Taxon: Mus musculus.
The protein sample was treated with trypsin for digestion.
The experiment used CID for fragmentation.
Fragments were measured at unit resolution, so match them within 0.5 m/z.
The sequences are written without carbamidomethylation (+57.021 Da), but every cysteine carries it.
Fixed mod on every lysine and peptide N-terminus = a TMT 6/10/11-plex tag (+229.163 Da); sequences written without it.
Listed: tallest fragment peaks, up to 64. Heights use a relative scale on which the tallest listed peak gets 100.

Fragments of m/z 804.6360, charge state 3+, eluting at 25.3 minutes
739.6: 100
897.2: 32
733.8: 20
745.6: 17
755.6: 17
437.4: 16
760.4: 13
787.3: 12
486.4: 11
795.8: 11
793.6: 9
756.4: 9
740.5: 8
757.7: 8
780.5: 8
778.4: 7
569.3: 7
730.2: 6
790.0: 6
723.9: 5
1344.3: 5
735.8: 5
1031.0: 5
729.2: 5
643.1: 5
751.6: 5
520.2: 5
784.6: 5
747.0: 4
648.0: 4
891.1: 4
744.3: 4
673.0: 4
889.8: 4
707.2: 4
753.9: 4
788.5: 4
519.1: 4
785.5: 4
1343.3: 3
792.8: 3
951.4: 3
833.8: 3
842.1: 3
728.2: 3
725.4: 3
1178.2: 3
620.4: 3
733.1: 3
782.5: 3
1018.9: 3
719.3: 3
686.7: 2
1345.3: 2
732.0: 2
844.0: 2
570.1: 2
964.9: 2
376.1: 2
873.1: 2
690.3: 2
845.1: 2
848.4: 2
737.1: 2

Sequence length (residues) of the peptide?
Peptide length = 17 residues.

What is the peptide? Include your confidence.
CEERS(+79.97)PS(+79.97)FGEDCYGSSR (very high)

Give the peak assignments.
b5-98^2 (437.4) | b5^2 (486.4) | b2 (519.1) | y6 (729.2) | b10-98^2 (735.8) | y13-98^2 (755.6) | b4-17 (787.3) | b4-17 iso1 (788.5) | b11-98^2 (793.6) | y13-18^2 (795.8) | y11 (1344.3) | y11 iso1 (1345.3)

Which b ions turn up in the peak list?
b2 and b5.